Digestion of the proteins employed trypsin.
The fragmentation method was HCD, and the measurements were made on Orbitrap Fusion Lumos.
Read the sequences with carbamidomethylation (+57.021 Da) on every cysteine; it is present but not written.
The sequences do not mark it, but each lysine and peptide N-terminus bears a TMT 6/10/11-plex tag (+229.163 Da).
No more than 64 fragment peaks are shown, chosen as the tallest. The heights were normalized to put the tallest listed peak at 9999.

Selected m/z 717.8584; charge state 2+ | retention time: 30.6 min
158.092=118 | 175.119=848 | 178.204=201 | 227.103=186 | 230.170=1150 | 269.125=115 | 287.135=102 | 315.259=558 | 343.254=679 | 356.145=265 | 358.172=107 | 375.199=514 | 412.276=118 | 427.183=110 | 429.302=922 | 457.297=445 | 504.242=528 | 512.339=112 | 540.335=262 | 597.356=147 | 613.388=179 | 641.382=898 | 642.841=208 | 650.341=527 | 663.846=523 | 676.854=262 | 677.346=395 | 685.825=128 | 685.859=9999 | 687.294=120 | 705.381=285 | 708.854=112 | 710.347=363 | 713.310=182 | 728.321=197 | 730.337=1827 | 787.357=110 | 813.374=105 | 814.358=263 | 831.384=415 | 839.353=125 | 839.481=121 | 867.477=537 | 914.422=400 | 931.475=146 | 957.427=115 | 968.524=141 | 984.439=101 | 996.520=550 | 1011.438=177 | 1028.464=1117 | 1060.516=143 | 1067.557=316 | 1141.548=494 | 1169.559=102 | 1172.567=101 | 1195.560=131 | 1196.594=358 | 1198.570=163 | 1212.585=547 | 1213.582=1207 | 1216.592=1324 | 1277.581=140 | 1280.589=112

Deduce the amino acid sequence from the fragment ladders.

A precursor at m/z 717.8584 with charge 2+ means a neutral mass of 1433.702 Da.

The y series goes from the C-terminus, and its starting value is water plus a proton (19.018):
y1 175.119: +156.101 = R
y3 375.199: +200.080 = possibly A + E (order not shown)
y4 504.242: +129.043 = E
y6 730.337: +226.095 = possibly E + P (order not shown)
y7 831.384: +101.047 = T
Gap from the last y ion to MH+: 603.33 = an unassigned stretch

The b ions, taken from the N-terminus, build up from a proton (1.007):
b1 343.254: +342.247 = L/I with the terminal +229.16
b2 457.297: +114.043 = N
b4 705.381: +248.084 = possibly M(+15.99) + T (order not shown)
b6 931.475: +226.094 = possibly E + P (order not shown)
b7 1060.516: +129.041 = E
Last b ion to MH+ minus water: 356.18 = an unassigned stretch

Joining the ladders at b 457.297 and y 831.384: 147.04 = M(+15.99)

From these steps alone: LNM[Oxidation]T<226.094>E<200.080>R. Read L as L or I.

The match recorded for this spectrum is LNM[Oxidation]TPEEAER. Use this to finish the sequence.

226.094 Da is PE, whose residues add up to 226.095.
200.080 Da is AE, whose residues add up to 200.080.
Total: 1433.702 Da calculated, 1433.702 Da from the precursor.

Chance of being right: 0.99
Identified fragments:
y1: 175.119
y3: 375.199
y4: 504.242
y6: 730.337
y7: 831.384
b1: 343.254
b2: 457.297
b4: 705.381
b6: 931.475
b7: 1060.516
y1-NH3: 158.092
y2-NH3: 287.135
y3-NH3: 358.172
y6-NH3: 713.310
y7-H2O: 813.374
y7-NH3: 814.358
y8-CH4SO: 914.422
y9-CH4SO: 1028.464
b3-CH4SO: 540.335
b4-CH4SO: 641.382
b6-CH4SO: 867.477
b7-CH4SO: 996.520
b8-CH4SO: 1067.557
b9-CH4SO: 1196.594
a1: 315.259
a2: 429.302
precursor-CH4SO++: 685.859
precursor-H2O++: 708.854
int. PEE: 356.145
int. PEEA: 427.183
tag ion: 230.170